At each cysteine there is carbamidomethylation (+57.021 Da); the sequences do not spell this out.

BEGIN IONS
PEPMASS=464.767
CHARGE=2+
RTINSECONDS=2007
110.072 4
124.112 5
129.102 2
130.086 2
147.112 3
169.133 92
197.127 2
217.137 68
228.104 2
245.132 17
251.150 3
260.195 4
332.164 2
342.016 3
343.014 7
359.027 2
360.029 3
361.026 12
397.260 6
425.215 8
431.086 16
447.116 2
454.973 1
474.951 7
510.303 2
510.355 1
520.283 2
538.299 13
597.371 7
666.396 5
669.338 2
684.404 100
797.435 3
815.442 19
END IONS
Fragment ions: y1 (147.112), y2 (260.195), y3 (397.260), y5 (597.371), y6 (684.404), y7 (815.442), b2 (245.132), b3 (332.164), b6 (669.338), y1-H2O (129.102), y1-NH3 (130.086), y6-H2O (666.396), y7-H2O (797.435), a2 (217.137), int(LH) (251.150), int(SSLH) (425.215), imm. H (110.072)
Likeliest peptide: LMSSLHLK (confident)
PTMs: none
Elemental formula: C41H73N11O11S
Calculated monoisotopic mass: 927.5212 Da
Protein: Interferon beta (IFNB1, P01574)
Measured neutral mass: 927.519 Da
Order not shown by the fragments: S4-L5

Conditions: The sample analysed here came from Homo sapiens. Enzyme: trypsin. Fragmentation was carried out by HCD.